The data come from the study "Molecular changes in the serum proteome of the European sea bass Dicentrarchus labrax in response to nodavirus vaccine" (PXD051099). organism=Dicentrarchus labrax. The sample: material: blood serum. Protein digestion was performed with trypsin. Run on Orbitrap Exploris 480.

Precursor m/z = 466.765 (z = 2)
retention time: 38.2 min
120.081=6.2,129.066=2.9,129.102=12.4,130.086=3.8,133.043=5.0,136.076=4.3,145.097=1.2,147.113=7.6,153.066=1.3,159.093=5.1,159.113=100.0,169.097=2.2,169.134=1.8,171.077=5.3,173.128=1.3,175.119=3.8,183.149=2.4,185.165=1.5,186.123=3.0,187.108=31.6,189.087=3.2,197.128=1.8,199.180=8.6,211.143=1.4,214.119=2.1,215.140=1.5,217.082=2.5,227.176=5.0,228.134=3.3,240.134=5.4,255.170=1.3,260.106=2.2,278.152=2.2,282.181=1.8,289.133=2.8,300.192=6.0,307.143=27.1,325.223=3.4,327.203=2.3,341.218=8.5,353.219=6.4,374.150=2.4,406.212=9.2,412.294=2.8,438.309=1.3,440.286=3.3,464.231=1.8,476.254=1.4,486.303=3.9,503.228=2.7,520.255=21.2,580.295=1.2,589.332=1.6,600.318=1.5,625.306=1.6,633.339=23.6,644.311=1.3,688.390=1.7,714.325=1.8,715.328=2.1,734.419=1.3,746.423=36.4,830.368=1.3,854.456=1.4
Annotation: 147.113 = y1; 307.143 = y2; 406.212 = y3; 520.255 = y4; 633.339 = y5; 746.423 = y6; 187.108 = b2; 300.192 = b3; 129.102 = y1-H2O; 130.086 = y1-NH3; 289.133 = y2-H2O; 503.228 = y4-NH3; 169.097 = b2-H2O; 282.181 = b3-H2O; 159.113 = a2; 186.123 = internal NV-CO; 199.180 = internal LL-CO; 214.119 = internal NV; 227.176 = internal LL; 228.134 = internal LN; 260.106 = internal VC[Carbamidomethyl]; 327.203 = internal LNV; 341.218 = internal LLN; 374.150 = internal NVC[Carbamidomethyl]; 440.286 = internal VLLN; 133.043 = Imm-C(cam)
Sequences that fit:
#1 SVLLNVC[Carbamidomethyl]K (confidence 99%)
Molecular formula: C40H73N11O12S
Explained intensity: 78%
Bonds covered: 6 of 7
Source protein: Complement component C7 (c7a, A0A8C4FDD5)
Position in protein: 781-788
Residues whose order the peaks leave open: S1-V2